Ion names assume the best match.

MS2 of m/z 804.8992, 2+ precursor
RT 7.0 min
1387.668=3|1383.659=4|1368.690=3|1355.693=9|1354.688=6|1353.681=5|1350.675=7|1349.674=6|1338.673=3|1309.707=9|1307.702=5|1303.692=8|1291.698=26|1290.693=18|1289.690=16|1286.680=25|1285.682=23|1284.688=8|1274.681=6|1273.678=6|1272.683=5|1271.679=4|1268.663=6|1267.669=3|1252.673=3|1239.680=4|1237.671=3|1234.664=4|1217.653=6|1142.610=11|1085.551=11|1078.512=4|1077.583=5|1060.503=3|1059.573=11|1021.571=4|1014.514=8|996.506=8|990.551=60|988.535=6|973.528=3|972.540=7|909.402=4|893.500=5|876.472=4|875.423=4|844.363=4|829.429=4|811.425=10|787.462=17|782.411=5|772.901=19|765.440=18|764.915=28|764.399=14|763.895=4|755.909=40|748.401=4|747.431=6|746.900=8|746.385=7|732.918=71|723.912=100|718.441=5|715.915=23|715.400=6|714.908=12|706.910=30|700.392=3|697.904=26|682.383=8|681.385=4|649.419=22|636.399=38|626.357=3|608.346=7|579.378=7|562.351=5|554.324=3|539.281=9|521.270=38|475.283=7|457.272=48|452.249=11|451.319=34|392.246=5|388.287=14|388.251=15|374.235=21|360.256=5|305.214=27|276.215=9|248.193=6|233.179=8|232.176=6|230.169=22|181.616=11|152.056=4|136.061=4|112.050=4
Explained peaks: y1 = 451.32, y2 = 579.38, y3 = 636.40, y4 = 765.44, y5 = 893.50, y6 = 990.55, b1 = 452.25, b4 = 844.36, y2-NH3 = 562.35, y4-H2O = 747.43, y5-NH3 = 876.47, y6-H2O = 972.54, y6-NH3 = 973.53, y7-H3PO4 = 1059.57, b2-H3PO4 = 521.27, b4-H3PO4 = 746.39, b5-H3PO4 = 875.42, b5-CH4SO = 909.40, b7-H3PO4 = 1060.50, precursor-H3PO4(2+) = 755.91, precursor-CH4SO(2+) = 772.90, intact tag = 305.21
Suggested sequence: (tmtpro)-M(ox)S(ph)PQEGQK(tmtpro) (prob. 99%)
Mods: a TMTpro tag on the N-terminus, oxidation on M1, phosphorylation on S2 and a TMTpro tag on K8; Matched intensity: 28%; Bonds covered: 7 of 7; Organism: Homo sapiens; Precursor neutral mass: 1607.784 Da

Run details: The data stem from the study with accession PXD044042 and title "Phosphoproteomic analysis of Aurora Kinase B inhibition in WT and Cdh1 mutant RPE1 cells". The analysed material came from Homo sapiens. The sample: strain: RPE1; material: cells; tmt mix: wild type and Cdh1 mutant, barasertib and untreated. Enzymatic digestion was performed using trypsin. The mass spectrometer used was Orbitrap Eclipse, with HCD as the fragmentation method.